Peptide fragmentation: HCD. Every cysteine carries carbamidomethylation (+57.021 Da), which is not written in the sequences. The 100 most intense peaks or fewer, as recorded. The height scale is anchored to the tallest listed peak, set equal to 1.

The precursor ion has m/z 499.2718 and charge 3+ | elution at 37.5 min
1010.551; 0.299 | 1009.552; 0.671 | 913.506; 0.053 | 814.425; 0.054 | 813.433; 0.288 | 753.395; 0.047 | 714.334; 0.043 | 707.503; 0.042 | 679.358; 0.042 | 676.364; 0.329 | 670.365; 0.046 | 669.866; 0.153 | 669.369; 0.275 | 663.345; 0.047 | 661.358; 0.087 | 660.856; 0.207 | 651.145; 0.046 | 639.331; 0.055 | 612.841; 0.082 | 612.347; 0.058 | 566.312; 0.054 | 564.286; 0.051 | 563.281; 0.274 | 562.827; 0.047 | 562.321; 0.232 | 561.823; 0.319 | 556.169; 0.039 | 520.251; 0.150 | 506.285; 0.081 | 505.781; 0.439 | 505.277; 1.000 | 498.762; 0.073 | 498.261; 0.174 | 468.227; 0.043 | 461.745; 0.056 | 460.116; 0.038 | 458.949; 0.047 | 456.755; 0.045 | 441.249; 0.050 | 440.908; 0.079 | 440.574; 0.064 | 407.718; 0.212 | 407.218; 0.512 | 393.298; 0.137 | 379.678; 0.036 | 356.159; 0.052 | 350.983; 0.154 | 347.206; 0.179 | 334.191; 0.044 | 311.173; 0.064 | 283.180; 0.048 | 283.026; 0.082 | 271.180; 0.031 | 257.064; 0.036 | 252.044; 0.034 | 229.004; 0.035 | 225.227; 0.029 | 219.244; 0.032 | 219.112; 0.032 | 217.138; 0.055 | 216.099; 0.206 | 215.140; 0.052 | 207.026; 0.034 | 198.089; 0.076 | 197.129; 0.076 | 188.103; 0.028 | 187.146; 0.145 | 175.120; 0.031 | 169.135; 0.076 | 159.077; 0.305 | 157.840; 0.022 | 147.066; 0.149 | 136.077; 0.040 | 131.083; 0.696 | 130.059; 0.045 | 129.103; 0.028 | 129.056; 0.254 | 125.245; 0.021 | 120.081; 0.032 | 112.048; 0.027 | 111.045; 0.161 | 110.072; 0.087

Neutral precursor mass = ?
Result 1494.794 Da; calc: (m/z − 1.00728) × 3.

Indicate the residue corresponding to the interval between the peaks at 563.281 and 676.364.
The gap equals 113.083 and corresponds to leucine or isoleucine (L/I), which has a residue mass of 113.084.

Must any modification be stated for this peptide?
Modifications to report: none.

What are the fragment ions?
175.120 = y1 +R, 347.206 = y3 +AT, 563.281 = y5 +TD, 676.364 = y6 +I, 813.433 = y7 +H, 407.218 = y7(2+), 456.755 = y8(2+) +V, 1009.552 = y9 +P, 505.277 = y9(2+), 561.823 = y10(2+) +L, 612.347 = y11(2+) +T, 669.369 = y12(2+) +N, 159.077 = b2 +SA, 660.856 = y12-NH3(2+), 356.159 = b4-H2O, 131.083 = a2, 169.135 = internal-PV-CO, 187.146 = internal-TL-CO, 188.103 = internal-NT-CO, 197.129 = internal-PV, 198.089 = internal-NT-H2O, 215.140 = internal-TL, 216.099 = internal-NT, 334.191 = internal-PVH, 110.072 = imm(H), 407.718 = y7(2+)+i, 505.781 = y9(2+)+i, 506.285 = y9(2+)+2i, 562.321 = y10(2+)+i, 562.827 = y10(2+)+2i, 564.286 = y5+i, 661.358 = y12-NH3(2+)+i, 669.866 = y12(2+)+i, 670.365 = y12(2+)+2i, 1010.551 = y9+i

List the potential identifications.
* SANTLPVHITDATR [secure, 99%]

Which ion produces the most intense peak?
At m/z 505.277 the ion is y9(2+), which denotes the last 9 residues (PVHITDATR), charge 2+.

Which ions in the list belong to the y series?
y1, y3, y5, y6, y7, y8, y9, y10, y11 and y12.